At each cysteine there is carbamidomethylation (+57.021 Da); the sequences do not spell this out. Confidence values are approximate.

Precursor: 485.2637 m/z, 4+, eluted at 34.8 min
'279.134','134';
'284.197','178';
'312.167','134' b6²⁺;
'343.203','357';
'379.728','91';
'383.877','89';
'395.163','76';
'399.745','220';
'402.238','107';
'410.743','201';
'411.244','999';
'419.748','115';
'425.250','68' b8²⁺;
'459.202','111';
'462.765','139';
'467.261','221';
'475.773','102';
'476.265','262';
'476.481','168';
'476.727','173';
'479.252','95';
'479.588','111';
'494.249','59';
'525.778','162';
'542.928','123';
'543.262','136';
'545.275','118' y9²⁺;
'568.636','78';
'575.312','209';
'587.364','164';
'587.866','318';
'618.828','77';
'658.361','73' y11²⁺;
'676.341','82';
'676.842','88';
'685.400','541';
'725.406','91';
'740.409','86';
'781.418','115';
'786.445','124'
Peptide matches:
#1 GRPPSQLLPNERRAAEF - 60%
#2 something unlisted - 40%
Observed mass: 1937.026 Da

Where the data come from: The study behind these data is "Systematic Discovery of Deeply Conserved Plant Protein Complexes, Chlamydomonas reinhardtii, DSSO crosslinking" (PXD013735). Sample from Chlamydomonas reinhardtii. Co-fractionation and crosslinking mass spectrometry to discover conserved protein complexes in Chlamydomonas reinhardtii. A native cell extract was separated by size exclusion chromatography. Each fraction was crosslinked with DSSO and digested with trypsin or chymotrypsin, and each digest was run twice. Experimental condition: run type: fraction series; strain: UTEX 90; material: whole-cell native extract; treatment: DSSO crosslinking (0.5 mM, 1 hour); extract: size exclusion chromatography fraction of native extract; fraction: SEC fraction 14. Protein cleavage by chymotrypsin. Mass spectrometer Orbitrap Fusion Lumos, fragmentation CID.